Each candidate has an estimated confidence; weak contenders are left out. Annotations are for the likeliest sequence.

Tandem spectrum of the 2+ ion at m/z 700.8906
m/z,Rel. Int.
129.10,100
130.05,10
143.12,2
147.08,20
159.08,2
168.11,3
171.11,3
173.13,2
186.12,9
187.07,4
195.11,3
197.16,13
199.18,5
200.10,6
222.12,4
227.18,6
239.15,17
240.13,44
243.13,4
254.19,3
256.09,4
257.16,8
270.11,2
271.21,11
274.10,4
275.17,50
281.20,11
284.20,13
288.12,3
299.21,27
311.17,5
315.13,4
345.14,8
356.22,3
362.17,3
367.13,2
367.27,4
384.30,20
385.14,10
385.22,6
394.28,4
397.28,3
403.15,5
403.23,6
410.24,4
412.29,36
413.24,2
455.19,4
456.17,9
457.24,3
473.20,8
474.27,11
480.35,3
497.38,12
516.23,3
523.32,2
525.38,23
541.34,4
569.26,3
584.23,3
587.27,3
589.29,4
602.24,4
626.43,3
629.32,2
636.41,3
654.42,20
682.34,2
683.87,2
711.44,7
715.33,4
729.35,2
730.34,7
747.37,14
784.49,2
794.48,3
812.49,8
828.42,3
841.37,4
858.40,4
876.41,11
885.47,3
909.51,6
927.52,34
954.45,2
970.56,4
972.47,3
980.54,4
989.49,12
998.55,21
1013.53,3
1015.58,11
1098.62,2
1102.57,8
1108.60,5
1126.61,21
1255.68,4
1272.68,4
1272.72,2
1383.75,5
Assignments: y1-NH3 130.05; int. GI-CO 143.12; y1 147.08; int. GT 159.08; b2-H2O 168.11; int. GI 171.11; b2 186.12; int. EG 187.07; int. IL-CO 199.18; int. AQ 200.10; int. IL 227.18; int. LE 243.13; int. GTD-H2O 256.09; y2-H2O 257.16; int. EGT-H2O 270.11; a3 271.21; int. GTD 274.10; y2 275.17; b3-H2O 281.20; int. GIL 284.20; int. EGT 288.12; b3 299.21; int. DAQ 315.13; int. GTDA 345.14; int. LLE 356.22; a4 384.30; y3-H2O 385.22; b4-H2O 394.28; int. GILL 397.28; int. EGTD 403.15; y3 403.23; b4 412.29; int. LLEG 413.24; y4-NH3 457.24; y4 474.27; a5 497.38; b5 525.38; y5 589.29; a6 626.43; b6-H2O 636.41; b6 654.42; b7 711.44; y7-H2O 729.35; y7-NH3 730.34; y7 747.37; a8 784.49; b8-H2O 794.48; b8 812.49; y8-H2O 858.40; y8 876.41; b9-H2O 909.51; b9 927.52; a10 970.56; y9-NH3 972.47; b10-H2O 980.54; y9 989.49; b10 998.55; a11 1098.62; y10 1102.57; b11-H2O 1108.60; b11 1126.61; y12 1272.68
Peptide candidates: {"KGILLEGTDAQKQ": "99%"}
Mods: none
Chemical formula: C60H105N17O21
Precursor mass error: -0.3 ppm
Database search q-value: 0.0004
Protein: Very long-chain specific acyl-CoA dehydrogenase, mitochondrial (acdh-12, Q19057)
Specificity: one end was not made by the enzyme
Order taken from the database: none

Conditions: The biological material was derived from Caenorhabditis elegans. Meiotic nuclei isolated from young adults; anti-HA immunoprecipitation of SYP-4::HA, SDS-PAGE, in-gel trypsin or chymotrypsin digestion; nanoLC C18 (HSS T3) coupled to Orbitrap Fusion Lumos, positive mode, data-dependent MS/MS; Mascot search with phospho (STY). Sample details: strain: syp-4::ha(ie29); gfp::cosa-1(meIs8); genotype: HA-tagged SYP-4, GFP-tagged COSA-1; material: meiotic nuclei from germline; time: young adult (48 hours after L1); medium: peptone-enriched nematode growth medium with E. coli OP50; treatment: bait: anti-HA antibody (SYP-4::HA); extract: anti-HA immunoprecipitation, in-gel digestion. Digestion: chymotrypsin.